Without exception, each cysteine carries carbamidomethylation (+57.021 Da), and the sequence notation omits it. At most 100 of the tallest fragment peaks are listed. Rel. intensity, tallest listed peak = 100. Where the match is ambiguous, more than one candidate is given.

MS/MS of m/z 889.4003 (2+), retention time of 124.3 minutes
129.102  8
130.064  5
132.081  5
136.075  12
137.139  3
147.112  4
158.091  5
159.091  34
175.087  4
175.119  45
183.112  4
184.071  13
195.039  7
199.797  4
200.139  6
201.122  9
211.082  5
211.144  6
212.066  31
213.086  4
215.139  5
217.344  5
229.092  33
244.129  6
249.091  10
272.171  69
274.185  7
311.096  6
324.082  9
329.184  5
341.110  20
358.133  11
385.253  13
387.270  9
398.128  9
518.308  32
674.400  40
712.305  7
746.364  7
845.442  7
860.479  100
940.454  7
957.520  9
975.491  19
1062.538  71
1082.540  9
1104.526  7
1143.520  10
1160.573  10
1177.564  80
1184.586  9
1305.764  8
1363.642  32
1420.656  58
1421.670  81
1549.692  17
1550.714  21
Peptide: NNEGWDSDWGVMIVR (99%)
PTMs: none; Elemental formula: C77H112N22O25S; Monoisotopic mass: 1776.7890 Da; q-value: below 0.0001
Matched peaks: 175.12 (y1); 274.19 (y2); 387.27 (y3); 518.31 (y4); 674.40 (y6); 860.48 (y7); 975.49 (y8); 1062.54 (y9); 1177.56 (y10); 1363.64 (y11); 1420.66 (y12); 1549.69 (y13); 229.09 (b2); 358.13 (b3); 158.09 (y1-NH3); 211.08 (b2-H2O); 212.07 (b2-NH3); 341.11 (b3-NH3); 398.13 (b4-NH3); 159.09 (W immonium); 1421.67 (y12 isotope)

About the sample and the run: Organism of origin: Mytilus edulis. The sample: material: digestive gland mitochondria; extract: phosphoprotein enrichment; treatment: hypoxia-reoxygenation (10 min anoxia, 15 min reoxygenation). The protease used was trypsin. The data come from Q Exactive.